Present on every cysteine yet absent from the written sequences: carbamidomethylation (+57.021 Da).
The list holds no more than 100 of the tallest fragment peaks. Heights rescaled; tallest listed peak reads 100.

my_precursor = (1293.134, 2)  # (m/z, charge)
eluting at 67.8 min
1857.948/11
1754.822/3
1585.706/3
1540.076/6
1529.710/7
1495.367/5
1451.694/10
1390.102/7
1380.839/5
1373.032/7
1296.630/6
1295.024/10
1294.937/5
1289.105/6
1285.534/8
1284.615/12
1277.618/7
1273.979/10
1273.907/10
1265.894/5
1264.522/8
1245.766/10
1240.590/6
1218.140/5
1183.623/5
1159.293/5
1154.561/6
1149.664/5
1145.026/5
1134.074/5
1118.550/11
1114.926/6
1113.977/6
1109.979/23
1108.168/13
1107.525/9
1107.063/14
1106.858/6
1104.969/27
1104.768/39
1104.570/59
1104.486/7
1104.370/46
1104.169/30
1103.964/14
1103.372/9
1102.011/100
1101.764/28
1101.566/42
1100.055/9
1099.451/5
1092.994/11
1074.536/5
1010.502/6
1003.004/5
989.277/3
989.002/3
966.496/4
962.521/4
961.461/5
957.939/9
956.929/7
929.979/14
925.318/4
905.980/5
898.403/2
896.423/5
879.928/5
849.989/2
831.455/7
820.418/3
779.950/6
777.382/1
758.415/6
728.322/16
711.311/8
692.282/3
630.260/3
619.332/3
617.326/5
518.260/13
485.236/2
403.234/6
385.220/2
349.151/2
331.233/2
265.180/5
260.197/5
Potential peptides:
#1 YLSSNYPALESTEEGLTLVDDLR: very likely, 90%
Matched intensity: 10% | Cleavages seen: 6 of 22 | Observed mass: 2584.253 Da | Order not fixed by the main ion series: Y1-Y6, P7-A8, L9-L16, T17-L18, D21-R23
Ion assignments: 385.220 (y3-H2O), 403.234 (y3), 518.260 (y4), 617.326 (y5), 711.311 (b6-NH3), 728.322 (b6), 831.455 (y7), 896.423 (b8), 1284.615 (precursor-NH3(2+)), 1754.822 (b16), 1857.948 (y17)

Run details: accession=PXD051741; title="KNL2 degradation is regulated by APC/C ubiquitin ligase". In terms of species, the sample is from Arabidopsis thaliana. Conditions of this sample: extract: IgG bead affinity purification, in-gel tryptic digest. Enzyme: trypsin. Data were collected on maXis.